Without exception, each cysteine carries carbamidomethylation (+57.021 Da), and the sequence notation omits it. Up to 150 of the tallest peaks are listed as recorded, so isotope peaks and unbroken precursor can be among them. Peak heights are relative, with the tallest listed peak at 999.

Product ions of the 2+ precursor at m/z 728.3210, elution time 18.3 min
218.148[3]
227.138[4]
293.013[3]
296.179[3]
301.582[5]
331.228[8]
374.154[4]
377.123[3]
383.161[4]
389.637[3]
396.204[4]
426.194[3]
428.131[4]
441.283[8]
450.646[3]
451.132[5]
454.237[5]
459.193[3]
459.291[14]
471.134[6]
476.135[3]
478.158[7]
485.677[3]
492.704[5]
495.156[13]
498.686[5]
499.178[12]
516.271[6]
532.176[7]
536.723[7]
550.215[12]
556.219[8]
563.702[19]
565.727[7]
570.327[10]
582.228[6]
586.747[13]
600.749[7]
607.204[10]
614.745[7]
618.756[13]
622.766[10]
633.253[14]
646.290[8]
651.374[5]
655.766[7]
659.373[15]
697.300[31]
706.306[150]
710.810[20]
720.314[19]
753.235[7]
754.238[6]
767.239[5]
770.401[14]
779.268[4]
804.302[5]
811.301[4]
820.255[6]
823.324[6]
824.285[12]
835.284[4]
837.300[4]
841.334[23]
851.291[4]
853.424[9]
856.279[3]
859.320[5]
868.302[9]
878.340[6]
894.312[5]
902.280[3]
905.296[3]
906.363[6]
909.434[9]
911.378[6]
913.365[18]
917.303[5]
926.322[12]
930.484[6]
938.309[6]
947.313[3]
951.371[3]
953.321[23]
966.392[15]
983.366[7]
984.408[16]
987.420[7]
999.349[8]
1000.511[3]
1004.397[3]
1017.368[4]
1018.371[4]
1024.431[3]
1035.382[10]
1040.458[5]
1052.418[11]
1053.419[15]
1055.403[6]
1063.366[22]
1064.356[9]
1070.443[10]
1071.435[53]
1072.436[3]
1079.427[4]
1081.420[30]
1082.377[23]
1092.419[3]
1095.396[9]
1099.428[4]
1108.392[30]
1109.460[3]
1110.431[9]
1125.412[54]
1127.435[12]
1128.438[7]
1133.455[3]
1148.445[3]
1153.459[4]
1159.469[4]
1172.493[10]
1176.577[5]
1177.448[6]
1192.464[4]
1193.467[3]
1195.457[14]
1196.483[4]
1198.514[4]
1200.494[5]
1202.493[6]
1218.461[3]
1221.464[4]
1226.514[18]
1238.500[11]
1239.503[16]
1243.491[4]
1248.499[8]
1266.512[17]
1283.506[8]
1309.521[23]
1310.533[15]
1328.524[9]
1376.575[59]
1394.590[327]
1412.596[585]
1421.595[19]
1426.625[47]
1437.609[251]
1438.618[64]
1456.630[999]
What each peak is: 218.148 is y2 +AK, 459.291 is y4 +QI, 659.373 is y6 +AE, 841.334 is y7 +E[Cation:Fe], 1070.443 is y10 +SAA, 868.302 is b10, 1125.412 is b12 +EQ, 1238.500 is b13 +I, 1309.521 is b14 +A, 441.283 is y4-18, 570.327 is y5-18, 823.324 is y7-18, 966.392 is y9-17, 1052.418 is y10-18, 1053.419 is y10-17, 779.268 is b9-18, 1108.392 is b12-17, 1221.464 is b13-17, 1239.503 is b13 iso1, 1310.533 is b14 iso1
Likeliest peptide: GGVATSAAEAEQIAK plus an iron(III) ion in place of three protons (+52.911 Da), site not determined [possible, 40%] or other [possible, 60%]
Measured neutral mass: 1454.627 Da

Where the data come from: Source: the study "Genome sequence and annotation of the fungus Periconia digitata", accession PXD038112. Taxon: Periconia digitata. Conditions of this sample: strain: Y3 (CNCM I-4278); material: mycelium. Digestion of the proteins employed trypsin. MS used: timsTOF Pro.